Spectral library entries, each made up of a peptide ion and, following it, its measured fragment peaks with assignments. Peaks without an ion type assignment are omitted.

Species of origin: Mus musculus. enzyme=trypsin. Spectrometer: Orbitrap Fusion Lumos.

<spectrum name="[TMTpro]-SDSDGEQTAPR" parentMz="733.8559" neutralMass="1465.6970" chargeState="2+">
<peak_list>
  <p mz="112.086" int="73" annotation="immonium R-NH3"/>
  <p mz="157.108" int="38" annotation="y1-H2O"/>
  <p mz="158.092" int="76" annotation="y1-NH3"/>
  <p mz="175.118" int="220" annotation="y1"/>
  <p mz="187.071" int="72" annotation="int(GE)"/>
  <p mz="255.145" int="331" annotation="y2-NH3"/>
  <p mz="272.171" int="185" annotation="y2"/>
  <p mz="305.214" int="98" annotation="intact tag"/>
  <p mz="326.181" int="67" annotation="y3-NH3"/>
  <p mz="343.208" int="88" annotation="y3"/>
  <p mz="392.246" int="48" annotation="b1"/>
  <p mz="444.255" int="55" annotation="y4"/>
  <p mz="507.273" int="114" annotation="b2"/>
  <p mz="572.314" int="249" annotation="y5"/>
  <p mz="594.304" int="55" annotation="b3"/>
  <p mz="709.332" int="164" annotation="b4"/>
  <p mz="758.378" int="1000" annotation="y7"/>
  <p mz="766.355" int="65" annotation="b5"/>
  <p mz="873.406" int="42" annotation="y8"/>
  <p mz="895.394" int="156" annotation="b6"/>
  <p mz="960.436" int="466" annotation="y9"/>
  <p mz="1023.450" int="64" annotation="b7"/>
  <p mz="1075.461" int="53" annotation="y10"/>
</peak_list>
</spectrum>
Reliability: firm, 99%

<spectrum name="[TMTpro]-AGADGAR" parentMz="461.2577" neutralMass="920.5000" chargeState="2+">
<peak_list>
  <p mz="112.087" int="78" annotation="immonium R-NH3"/>
  <p mz="158.092" int="273" annotation="y1-NH3"/>
  <p mz="175.118" int="669" annotation="y1"/>
  <p mz="229.129" int="34" annotation="y2-NH3"/>
  <p mz="244.092" int="46" annotation="int(GAD)"/>
  <p mz="246.156" int="31" annotation="y2"/>
  <p mz="286.151" int="73" annotation="y3-NH3"/>
  <p mz="303.177" int="1000" annotation="y3"/>
  <p mz="305.214" int="88" annotation="intact tag"/>
  <p mz="376.251" int="67" annotation="b1"/>
  <p mz="401.177" int="43" annotation="y4-NH3"/>
  <p mz="418.204" int="34" annotation="y4"/>
  <p mz="433.273" int="81" annotation="b2"/>
  <p mz="476.315" int="28" annotation="a3"/>
  <p mz="504.310" int="78" annotation="b3"/>
  <p mz="529.236" int="39" annotation="y6-NH3"/>
  <p mz="546.264" int="38" annotation="y6"/>
  <p mz="619.338" int="158" annotation="b4"/>
  <p mz="676.359" int="115" annotation="b5"/>
</peak_list>
</spectrum>
Reliability: firm, 98%

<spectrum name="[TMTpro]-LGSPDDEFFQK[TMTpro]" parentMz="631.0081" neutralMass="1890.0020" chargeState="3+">
<peak_list>
  <p mz="120.080" int="999" annotation="immonium F"/>
  <p mz="185.092" int="41" annotation="int(SP)"/>
  <p mz="213.086" int="98" annotation="int(PD)"/>
  <p mz="226.163" int="37" annotation="y1²⁺"/>
  <p mz="245.076" int="72" annotation="int(DE)"/>
  <p mz="276.133" int="37" annotation="int(FQ)"/>
  <p mz="281.679" int="94" annotation="y2-NH3²⁺"/>
  <p mz="305.214" int="248" annotation="intact tag"/>
  <p mz="328.113" int="214" annotation="int(PDD)"/>
  <p mz="390.303" int="125" annotation="a1"/>
  <p mz="418.298" int="534" annotation="b1"/>
  <p mz="451.319" int="1000" annotation="y1"/>
  <p mz="457.155" int="70" annotation="int(PDDE)"/>
  <p mz="475.319" int="200" annotation="b2"/>
  <p mz="534.356" int="107" annotation="a3"/>
  <p mz="544.340" int="99" annotation="b3-H2O"/>
  <p mz="562.351" int="896" annotation="b3"/>
  <p mz="579.377" int="333" annotation="y2"/>
  <p mz="726.445" int="218" annotation="y3"/>
  <p mz="774.430" int="191" annotation="b5"/>
  <p mz="871.446" int="97" annotation="b6-H2O"/>
  <p mz="889.456" int="432" annotation="b6"/>
  <p mz="990.504" int="92" annotation="a7"/>
  <p mz="1018.498" int="570" annotation="b7"/>
  <p mz="1137.571" int="56" annotation="a8"/>
  <p mz="1165.566" int="60" annotation="b8"/>
</peak_list>
</spectrum>
Reliability: firm, 99%

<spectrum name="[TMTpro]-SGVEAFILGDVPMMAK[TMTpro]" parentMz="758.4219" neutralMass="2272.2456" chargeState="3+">
<peak_list>
  <p mz="120.080" int="532" annotation="immonium F"/>
  <p mz="201.105" int="109" annotation="int(PM-CO)"/>
  <p mz="229.100" int="92" annotation="int(PM)"/>
  <p mz="286.139" int="77" annotation="int(GVE)"/>
  <p mz="305.213" int="172" annotation="intact tag"/>
  <p mz="441.248" int="41" annotation="y5²⁺"/>
  <p mz="449.267" int="50" annotation="b2"/>
  <p mz="451.319" int="663" annotation="y1"/>
  <p mz="522.356" int="288" annotation="y2"/>
  <p mz="548.335" int="184" annotation="b3"/>
  <p mz="653.397" int="293" annotation="y3"/>
  <p mz="677.378" int="336" annotation="b4"/>
  <p mz="748.414" int="1000" annotation="b5"/>
  <p mz="784.436" int="106" annotation="y4"/>
  <p mz="867.487" int="72" annotation="a6"/>
  <p mz="881.488" int="552" annotation="y5"/>
  <p mz="895.482" int="964" annotation="b6"/>
  <p mz="980.559" int="42" annotation="y6"/>
  <p mz="1008.566" int="250" annotation="b7"/>
  <p mz="1121.650" int="39" annotation="b8"/>
  <p mz="1293.696" int="148" annotation="b10"/>
</peak_list>
</spectrum>
Reliability: firm, 99%

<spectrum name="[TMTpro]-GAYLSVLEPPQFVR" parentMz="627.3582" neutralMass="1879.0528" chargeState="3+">
<peak_list>
  <p mz="120.080" int="51" annotation="immonium F"/>
  <p mz="136.075" int="57" annotation="immonium Y"/>
  <p mz="158.092" int="24" annotation="y1-NH3"/>
  <p mz="175.119" int="121" annotation="y1"/>
  <p mz="226.118" int="28" annotation="int(PQ)"/>
  <p mz="243.134" int="23" annotation="int(LE)"/>
  <p mz="305.214" int="24" annotation="intact tag"/>
  <p mz="323.171" int="23" annotation="int(PPQ)"/>
  <p mz="362.235" int="27" annotation="b1"/>
  <p mz="421.255" int="31" annotation="y3"/>
  <p mz="433.272" int="175" annotation="b2"/>
  <p mz="470.239" int="32" annotation="int(PPQF)"/>
  <p mz="549.313" int="36" annotation="y4"/>
  <p mz="568.340" int="46" annotation="a3"/>
  <p mz="569.307" int="30" annotation="int(PPQFV)"/>
  <p mz="596.335" int="392" annotation="b3"/>
  <p mz="629.340" int="27" annotation="y5-NH3"/>
  <p mz="646.366" int="230" annotation="y5"/>
  <p mz="709.419" int="154" annotation="b4"/>
  <p mz="726.392" int="91" annotation="y6-NH3"/>
  <p mz="743.419" int="1000" annotation="y6"/>
  <p mz="778.441" int="590" annotation="b5-H2O"/>
  <p mz="796.451" int="295" annotation="b5"/>
  <p mz="854.447" int="34" annotation="y7-H2O"/>
  <p mz="867.524" int="25" annotation="a6"/>
  <p mz="872.461" int="143" annotation="y7"/>
  <p mz="877.507" int="100" annotation="b6-H2O"/>
  <p mz="895.519" int="96" annotation="b6"/>
  <p mz="985.544" int="149" annotation="y8"/>
  <p mz="1084.612" int="23" annotation="y9"/>
  <p mz="1171.644" int="29" annotation="y10"/>
  <p mz="1459.802" int="45" annotation="b11"/>
</peak_list>
</spectrum>
Reliability: firm, 99%